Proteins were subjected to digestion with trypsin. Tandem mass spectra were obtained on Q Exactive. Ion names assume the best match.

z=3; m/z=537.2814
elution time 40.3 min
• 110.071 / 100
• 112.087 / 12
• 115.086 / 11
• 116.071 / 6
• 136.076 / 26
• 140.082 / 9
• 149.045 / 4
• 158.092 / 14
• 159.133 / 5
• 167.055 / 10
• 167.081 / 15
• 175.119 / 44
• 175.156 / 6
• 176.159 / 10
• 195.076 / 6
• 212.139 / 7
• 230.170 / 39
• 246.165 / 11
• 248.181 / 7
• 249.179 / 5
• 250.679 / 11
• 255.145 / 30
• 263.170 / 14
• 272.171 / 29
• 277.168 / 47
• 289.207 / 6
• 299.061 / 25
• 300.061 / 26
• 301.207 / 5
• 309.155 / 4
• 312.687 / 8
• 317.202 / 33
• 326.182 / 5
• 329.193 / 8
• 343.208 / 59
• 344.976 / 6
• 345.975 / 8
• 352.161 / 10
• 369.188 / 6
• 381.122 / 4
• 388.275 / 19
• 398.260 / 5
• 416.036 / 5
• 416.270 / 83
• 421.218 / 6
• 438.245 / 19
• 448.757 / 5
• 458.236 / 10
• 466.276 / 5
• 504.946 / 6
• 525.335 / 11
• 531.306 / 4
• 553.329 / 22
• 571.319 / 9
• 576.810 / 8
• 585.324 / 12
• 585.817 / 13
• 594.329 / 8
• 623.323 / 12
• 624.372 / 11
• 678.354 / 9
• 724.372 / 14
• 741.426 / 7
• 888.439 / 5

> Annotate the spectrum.
343.208 -> y(3), 175.119 -> y(1), 230.170 -> whole tag, 255.145 -> y(2)-NH3, 272.171 -> y(2), 158.092 -> y(1)-NH3, 112.087 -> imm(R-NH3), 585.324 -> b(8)-H3PO4 2+, 458.236 -> y(4), 571.319 -> y(5), 741.426 -> y(7), 326.182 -> y(3)-NH3

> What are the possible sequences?
[+229.1629]-RRC[+57.0215]S[+79.9663]GLLDAPR
Est. probability: 0.90

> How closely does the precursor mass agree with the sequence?
That is an error of +6.3 ppm, since the calculated m/z is 537.2780.

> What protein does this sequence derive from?
Microtubule-associated serine/threonine-protein kinase 2 (MAST2, Q6P0Q8), residues 928 to 938.

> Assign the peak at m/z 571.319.
The identity of the m/z 571.319 peak is y(5): the last 5 residues (LDAPR), charge 1+.